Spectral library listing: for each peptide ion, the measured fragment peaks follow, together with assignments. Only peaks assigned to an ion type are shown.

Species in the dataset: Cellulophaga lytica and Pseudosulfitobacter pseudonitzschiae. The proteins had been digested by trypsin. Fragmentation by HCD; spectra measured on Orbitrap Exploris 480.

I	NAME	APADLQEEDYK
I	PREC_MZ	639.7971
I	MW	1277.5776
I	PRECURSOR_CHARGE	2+
604.2784 (100) y10++
1110.4955 (70) y9
1039.4597 (47) y8
310.1765 (45) y2
141.1023 (41) a2
169.0972 (37) b2
129.1023 (33) y1-H2O
924.4339 (25) y7
147.1129 (24) y1
136.0757 (24) imm. Y
811.3447 (21) y6
683.2866 (18) y5
284.1237 (16) internal-PAD
355.1625 (15) b4
969.4166 (15) b9
794.3240 (11) y6-NH3
554.2432 (10) y4
240.1350 (10) b3
101.0711 (9) imm. Q
425.2049 (8) y3
130.0867 (8) y1-NH3
1207.5538 (7) y10
397.2100 (7) internal-PADL
525.2674 (6) internal-PADLQ
//
Assignment confidence: 99%

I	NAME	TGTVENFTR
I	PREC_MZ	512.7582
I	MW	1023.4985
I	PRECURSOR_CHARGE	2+
666.3206 (100) y5
765.3906 (58) y6
537.2777 (38) y4
159.0765 (21) b2
866.4367 (21) y7
175.1191 (16) y1
923.4635 (16) y8
453.2274 (16) y8-H2O++
260.1241 (13) b3
242.1136 (13) b3-H2O
503.7511 (11) p-H2O++
131.0812 (10) a2
648.3105 (9) y5-H2O
423.2360 (9) y3
//
Assignment confidence: 99%

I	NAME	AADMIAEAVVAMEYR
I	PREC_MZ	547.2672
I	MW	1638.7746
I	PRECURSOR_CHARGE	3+
669.3033 (100) y5
768.3707 (73) y6
598.2675 (46) y4
467.2241 (31) y3
773.3479 (19) b8
258.1082 (15) b3
702.3122 (14) b7
338.1840 (13) y2
115.0870 (13) a2
389.1497 (12) b4
867.4453 (10) y7
872.4319 (10) b9
136.0757 (9) imm. Y
1067.5325 (8) y9
201.0867 (8) internal-AE
//
Assignment confidence: 99%

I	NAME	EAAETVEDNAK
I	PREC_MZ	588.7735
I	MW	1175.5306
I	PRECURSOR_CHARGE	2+
776.3788 (100) y7
576.2624 (64) y5
675.3311 (61) y6
201.0871 (53) b2
976.4586 (44) y9
905.4218 (38) y8
173.0921 (36) a2
102.0551 (23) a1
447.2198 (22) y4
887.4105 (18) y8-H2O
183.0765 (14) b2-H2O
272.1249 (14) b3
332.1938 (13) y3
254.1134 (12) b3-H2O
484.2029 (11) b5-H2O
479.7291 (11) y9-H2O++
147.1134 (8) y1
129.1020 (7) y1-H2O
558.2512 (7) y5-H2O
302.1348 (7) internal-AET
284.1250 (6) internal-AET-H2O
218.1507 (6) y2
758.3683 (5) y7-H2O
559.2399 (5) y5-NH3
143.0821 (5) internal-AA
401.1702 (4) b4
759.3516 (4) y7-NH3
//
Assignment confidence: 99%